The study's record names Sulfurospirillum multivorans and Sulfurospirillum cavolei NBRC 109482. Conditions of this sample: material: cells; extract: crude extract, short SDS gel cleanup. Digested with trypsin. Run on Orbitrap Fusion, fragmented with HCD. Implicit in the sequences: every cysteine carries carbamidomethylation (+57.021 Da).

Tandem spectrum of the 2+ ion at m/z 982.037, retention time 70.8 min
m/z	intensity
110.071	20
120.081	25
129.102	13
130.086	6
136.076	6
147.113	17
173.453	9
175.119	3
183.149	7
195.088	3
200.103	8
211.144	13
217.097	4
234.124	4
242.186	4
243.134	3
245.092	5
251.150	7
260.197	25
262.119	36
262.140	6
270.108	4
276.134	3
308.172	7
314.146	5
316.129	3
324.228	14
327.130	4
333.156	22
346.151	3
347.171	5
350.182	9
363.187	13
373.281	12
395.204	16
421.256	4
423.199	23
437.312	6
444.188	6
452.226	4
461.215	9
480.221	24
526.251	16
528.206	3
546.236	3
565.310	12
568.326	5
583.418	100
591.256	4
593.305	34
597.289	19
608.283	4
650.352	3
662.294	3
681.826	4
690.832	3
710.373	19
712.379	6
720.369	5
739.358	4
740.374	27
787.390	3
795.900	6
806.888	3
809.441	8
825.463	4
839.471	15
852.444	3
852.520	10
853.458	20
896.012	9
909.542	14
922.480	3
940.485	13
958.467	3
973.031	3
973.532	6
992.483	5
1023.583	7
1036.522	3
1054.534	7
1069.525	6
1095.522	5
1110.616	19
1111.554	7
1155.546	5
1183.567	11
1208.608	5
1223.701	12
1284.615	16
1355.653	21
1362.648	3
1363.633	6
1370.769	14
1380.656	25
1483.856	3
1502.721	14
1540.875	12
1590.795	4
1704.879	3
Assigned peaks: y1 +K 147.113 | y2 +L 260.197 | y3 +I 373.281 | y5 +PL 583.418 | y8 +PGD 852.520 | y9 +G 909.542 | y10 +N 1023.583 | y11 +S 1110.616 | y12 +L 1223.701 | y13 +F 1370.769 | y14 +L 1483.856 | y15 +G 1540.875 | y16²⁺ +H 839.471 | y17²⁺ +I 896.012 | b4 423.199 | b5 +G 480.221 | b6 +L 593.305 | b7 +F 740.374 | b8 +L 853.458 | b9 +S 940.485 | b10 +N 1054.534 | b11 +G 1111.554 | b12 +P 1208.608 | b14 +GD 1380.656 | b14²⁺ 690.832 | b15²⁺ +P 739.358 | b16 +L 1590.795 | b16²⁺ 795.900 | b17²⁺ +I 852.444 | y1-H2O 129.102 | y1-NH3 130.086 | y2-H2O 242.186 | b9-H2O 922.480 | b10-H2O 1036.522 | b14-H2O 1362.648 | b14-NH3 1363.633 | b14-H2O²⁺ 681.826 | b16-NH3²⁺ 787.390 | a4 395.204 | a5 452.226 | a6 565.310 | a7 712.379 | a8 825.463 | parent-H2O²⁺ 973.031 | parent-NH3²⁺ 973.532 | internal PL-CO 183.149 | internal HG 195.088 | internal PL 211.144 | internal IH 251.150 | internal PGD 270.108 | internal IHG 308.172 | internal PLI 324.228 | internal GPGD 327.130 | internal IHGL 421.256 | internal PLIL 437.312 | imm(H) 110.071 | imm(F) 120.081
What it could be:
  GDIHGLFLSNGPGDPLILK - 0.99
Monoisotopic mass: 1962.0575 Da | Explained intensity: 67% | Backbone bonds with an ion: 16 of 18 | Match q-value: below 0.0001 | Taxon: Sulfurospirillum multivorans | Stretches of unproven order: G1-D2, G13-D14
Probable co-eluting peptide: FNAQFATNEMVLAYTDK/2 at m/z 981.97, with b2 262.119 | y2 262.140 | b3 333.156 | y3 363.187 | b4 461.215 | y4 526.251 | y5 597.289 | b5 608.283 | y6 710.373 | y7 809.441 | y9 1069.525 | y10 1183.567 | y11 1284.615 | y12 1355.653 | y13 1502.721